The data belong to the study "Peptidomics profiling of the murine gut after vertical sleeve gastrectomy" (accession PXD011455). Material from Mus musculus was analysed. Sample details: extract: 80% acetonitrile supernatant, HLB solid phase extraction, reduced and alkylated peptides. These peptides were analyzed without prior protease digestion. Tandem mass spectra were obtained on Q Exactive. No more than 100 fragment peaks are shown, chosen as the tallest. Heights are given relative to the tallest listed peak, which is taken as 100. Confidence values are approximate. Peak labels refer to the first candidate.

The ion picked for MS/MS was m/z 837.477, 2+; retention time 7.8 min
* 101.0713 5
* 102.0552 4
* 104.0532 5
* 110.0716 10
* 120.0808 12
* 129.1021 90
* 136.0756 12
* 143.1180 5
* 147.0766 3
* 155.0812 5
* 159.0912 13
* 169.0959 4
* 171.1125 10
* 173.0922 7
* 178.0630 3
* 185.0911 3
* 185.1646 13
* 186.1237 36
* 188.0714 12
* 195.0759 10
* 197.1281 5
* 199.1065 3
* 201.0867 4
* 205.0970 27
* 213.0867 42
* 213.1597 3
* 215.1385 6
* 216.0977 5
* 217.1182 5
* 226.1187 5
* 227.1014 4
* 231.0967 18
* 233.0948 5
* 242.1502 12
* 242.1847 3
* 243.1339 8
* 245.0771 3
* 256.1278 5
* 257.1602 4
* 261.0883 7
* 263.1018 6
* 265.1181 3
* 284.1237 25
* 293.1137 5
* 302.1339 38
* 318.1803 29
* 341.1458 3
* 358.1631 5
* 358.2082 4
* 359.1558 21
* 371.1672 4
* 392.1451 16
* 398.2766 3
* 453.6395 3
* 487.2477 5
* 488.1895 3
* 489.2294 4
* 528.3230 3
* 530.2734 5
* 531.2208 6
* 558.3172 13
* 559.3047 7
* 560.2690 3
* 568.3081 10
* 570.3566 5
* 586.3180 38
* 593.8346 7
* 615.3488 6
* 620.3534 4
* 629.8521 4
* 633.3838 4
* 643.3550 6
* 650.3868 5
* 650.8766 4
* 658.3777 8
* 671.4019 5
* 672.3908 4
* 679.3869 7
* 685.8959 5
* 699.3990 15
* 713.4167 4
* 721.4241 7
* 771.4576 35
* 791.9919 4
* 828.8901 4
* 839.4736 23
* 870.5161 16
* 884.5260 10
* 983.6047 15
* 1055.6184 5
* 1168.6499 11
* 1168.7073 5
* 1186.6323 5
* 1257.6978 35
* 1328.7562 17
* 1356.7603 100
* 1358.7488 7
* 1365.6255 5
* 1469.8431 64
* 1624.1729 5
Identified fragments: 205.0970 -> y1 +W | 318.1803 -> y2 +L | 231.0967 -> b2 +(+42.01)-ST | 302.1339 -> b3 +A | 359.1558 -> b4 +G | 487.2477 -> b5 +K | 586.3180 -> b6 +V | 699.3990 -> b7 +I | 558.3172 -> b10^2+ +KC(+57.02)K | 593.8346 -> b11^2+ +A | 1257.6978 -> b12 +A | 1356.7603 -> b13 +V | 1469.8431 -> b14 +L | 213.0867 -> b2-H2O | 284.1237 -> b3-H2O | 341.1458 -> b4-H2O | 568.3081 -> b6-H2O | 1168.6499 -> b11-H2O | 620.3534 -> b12-H2O^2+ | 102.0552 -> a1 | 671.4019 -> a7 | 143.1180 -> internal AV-CO | 155.0812 -> internal TA-H2O | 171.1125 -> internal AV | 173.0922 -> internal TA | 185.1646 -> internal VI-CO | 186.1237 -> internal GK | 213.1597 -> internal VI | 242.1502 -> internal AAV | 242.1847 -> internal IK | 257.1602 -> internal AGK | 358.2082 -> internal TAGK | 398.2766 -> internal GKVI | 159.0912 -> W immonium
Suggested sequence: (+42.01)-STAGKVIKC(+57.02)KAAVLW [99%]
Mods: acetylation on the N-terminus and carbamidomethylation on C9 | Chemical formula: C76H128N20O20S | Intensity explained: 54% | Cleavages seen: 11 of 14 | Species: Mus musculus | Measured neutral mass: 1672.939 Da | Order taken from the database: S1-T2, K8-K10